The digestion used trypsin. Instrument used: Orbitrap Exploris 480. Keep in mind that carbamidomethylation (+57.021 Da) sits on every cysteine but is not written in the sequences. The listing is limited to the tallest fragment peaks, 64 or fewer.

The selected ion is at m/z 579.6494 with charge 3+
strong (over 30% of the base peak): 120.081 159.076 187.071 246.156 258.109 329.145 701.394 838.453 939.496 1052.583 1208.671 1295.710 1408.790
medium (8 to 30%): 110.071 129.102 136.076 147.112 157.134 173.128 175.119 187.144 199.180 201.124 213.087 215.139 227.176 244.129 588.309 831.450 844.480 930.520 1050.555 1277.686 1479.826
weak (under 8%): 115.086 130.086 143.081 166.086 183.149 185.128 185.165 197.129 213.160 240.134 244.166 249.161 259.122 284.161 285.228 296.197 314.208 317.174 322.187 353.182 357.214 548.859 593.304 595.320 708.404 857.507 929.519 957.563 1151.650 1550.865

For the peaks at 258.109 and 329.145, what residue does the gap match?
Spacing 71.036 -> alanine (A), residue mass 71.037.

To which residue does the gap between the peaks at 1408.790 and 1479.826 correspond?
The interval measures 71.036 and matches alanine (A), residue mass 71.037.

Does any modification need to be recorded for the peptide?
The answer is no.

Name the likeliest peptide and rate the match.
{"DAAAISGVLTHINLDAR": 0.99}

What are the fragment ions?
- y1, 175.119
- y2, 246.156
- y5, 588.309
- y6, 701.394
- y7, 838.453
- y8, 939.496
- y9, 1052.583
- y10, 1151.650
- y11, 1208.671
- y12, 1295.710
- y13, 1408.790
- y14, 1479.826
- y15, 1550.865
- b2, 187.071
- b3, 258.109
- b4, 329.145
- y12-H2O, 1277.686
- a2, 159.076
- int. AA-CO, 115.086
- int. AA, 143.081
- int. AI-CO, 157.134
- int. IS-CO, 173.128
- int. AI, 185.128
- int. VL-CO, 185.165
- int. LT-CO, 187.144
- int. LT-H2O, 197.129
- int. IS, 201.124
- int. VL, 213.160
- int. LT, 215.139
- int. SGV, 244.129
- int. VLT-H2O, 296.197
- int. VLT, 314.208
- int. ISGV, 357.214
- imm(H), 110.071